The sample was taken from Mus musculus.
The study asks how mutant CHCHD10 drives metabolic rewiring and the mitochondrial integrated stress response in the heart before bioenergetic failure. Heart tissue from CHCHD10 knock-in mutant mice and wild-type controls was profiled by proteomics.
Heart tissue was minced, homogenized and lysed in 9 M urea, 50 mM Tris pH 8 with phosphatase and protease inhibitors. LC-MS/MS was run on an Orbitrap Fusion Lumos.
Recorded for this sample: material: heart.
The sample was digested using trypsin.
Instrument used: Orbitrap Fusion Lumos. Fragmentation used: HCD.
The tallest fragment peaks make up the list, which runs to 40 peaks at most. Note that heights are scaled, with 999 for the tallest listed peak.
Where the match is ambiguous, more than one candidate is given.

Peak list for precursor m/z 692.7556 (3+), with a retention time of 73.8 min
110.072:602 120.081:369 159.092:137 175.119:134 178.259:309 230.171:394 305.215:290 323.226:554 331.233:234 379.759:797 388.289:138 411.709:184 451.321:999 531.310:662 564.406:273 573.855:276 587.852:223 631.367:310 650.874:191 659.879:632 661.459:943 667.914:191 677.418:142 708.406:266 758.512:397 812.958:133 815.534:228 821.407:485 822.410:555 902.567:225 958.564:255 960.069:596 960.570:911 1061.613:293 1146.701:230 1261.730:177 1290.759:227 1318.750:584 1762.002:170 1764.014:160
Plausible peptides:
1. [+304.2071]-LREMLNISGPPLK[+304.2071]: 99%
Mods: a TMTpro tag on the N-terminus and a TMTpro tag on K13; Mass error: +1.3 ppm; Backbone bonds with an ion: 7 of 12; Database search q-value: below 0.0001; From protein: Cytosol aminopeptidase (Lap3, Q9CPY7); Organism: Mus musculus; Measured neutral mass: 2075.245 Da; Order not shown by the fragments: L1-N6
Assignments: 451.321 = y1 | 564.406 = y2 | 661.459 = y3 | 331.233 = y3^2 | 758.512 = y4 | 379.759 = y4^2 | 815.534 = y5 | 902.567 = y6 | 1061.613 = b6 | 531.310 = b6^2 | 587.852 = b7^2 | 1261.730 = b8 | 631.367 = b8^2 | 1318.750 = b9 | 659.879 = b9^2 | 708.406 = b10^2 | 650.874 = b9-H2O^2 | 1290.759 = a9 | 305.215 = whole tag